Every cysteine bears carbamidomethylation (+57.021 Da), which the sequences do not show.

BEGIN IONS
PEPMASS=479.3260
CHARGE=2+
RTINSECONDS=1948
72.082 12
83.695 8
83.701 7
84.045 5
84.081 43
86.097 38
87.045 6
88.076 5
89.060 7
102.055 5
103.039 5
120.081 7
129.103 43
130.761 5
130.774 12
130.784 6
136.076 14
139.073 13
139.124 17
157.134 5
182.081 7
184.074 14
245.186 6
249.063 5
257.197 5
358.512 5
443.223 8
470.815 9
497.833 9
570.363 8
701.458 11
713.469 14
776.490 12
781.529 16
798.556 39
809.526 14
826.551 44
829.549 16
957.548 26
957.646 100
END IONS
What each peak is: 72.082 [imm V], 84.081 [imm K-17], 86.097 [imm L/I], 245.186 [y2], 257.197 [b2], 470.815 [parent-17^2], 701.458 [y7], 713.469 [b7], 798.556 [a8], 809.526 [b8-17], 826.551 [b8], 829.549 [y8], 957.646 [parent]
Proposed peptides:
1) KKVSKAAIL (confidence 50%)
2) KKKKEAII (confidence 40%)
3) KKKTVAGII (confidence 10%)

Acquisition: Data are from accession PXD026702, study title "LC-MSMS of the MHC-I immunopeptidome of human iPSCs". Sample organism: Homo sapiens. Cell pellets lysed in detergent buffer, MHC-I complexes immunoprecipitated with W6/32 beads, acid-eluted, peptides desalted on C18 stage tips; nanoLC C18 (56 or 106 min gradient) on Q Exactive HF, positive mode, top-20 DDA. Sample details: strain: Fibro-iPSC; material: cells; treatment: interferon gamma; dose: 40 ng/mL; time: 72 hours; extract: MHC class I immunoprecipitation (W6/32). The peptides under study were measured in the absence of a protease digestion step. Data were collected on Q Exactive HF.